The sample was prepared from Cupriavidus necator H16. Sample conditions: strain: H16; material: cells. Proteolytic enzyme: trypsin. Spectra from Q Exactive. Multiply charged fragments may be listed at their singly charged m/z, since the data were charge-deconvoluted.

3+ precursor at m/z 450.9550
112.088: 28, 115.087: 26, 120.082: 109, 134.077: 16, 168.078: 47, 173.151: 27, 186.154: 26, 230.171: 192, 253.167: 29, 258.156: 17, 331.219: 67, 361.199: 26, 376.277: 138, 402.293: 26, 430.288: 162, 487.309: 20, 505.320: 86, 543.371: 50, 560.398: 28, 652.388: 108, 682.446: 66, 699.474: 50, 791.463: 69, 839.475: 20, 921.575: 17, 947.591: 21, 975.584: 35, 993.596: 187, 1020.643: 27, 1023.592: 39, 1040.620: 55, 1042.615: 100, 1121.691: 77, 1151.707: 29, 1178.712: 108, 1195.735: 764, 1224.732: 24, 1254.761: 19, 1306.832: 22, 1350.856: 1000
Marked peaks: 376.277: y1+, 505.320: y2+, 652.388: y3+, 921.575: y5+, 1020.643: y6+, 331.219: b1+, 430.288: b2+, 543.371: b3+, 699.474: b4+, 975.584: b6+, 487.309: y2-H2O+, 791.463: y4-NH3+, 682.446: b4-NH3+, 402.293: a2+, 947.591: a6+, 1350.856: prec+, 112.088: R-NH3 immonium, 120.082: F immonium, 230.171: cleaved tag
Peptide call: [TMT6plex]-TVIRFEK[TMT6plex]
Probability: 99%
Bonds covered: 6 of 6; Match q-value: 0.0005; Protein match: Dihydrolipoyl dehydrogenase (pdhL, Q0KBV8); Protein's organism: Cupriavidus necator; Residues whose order the peaks leave open: none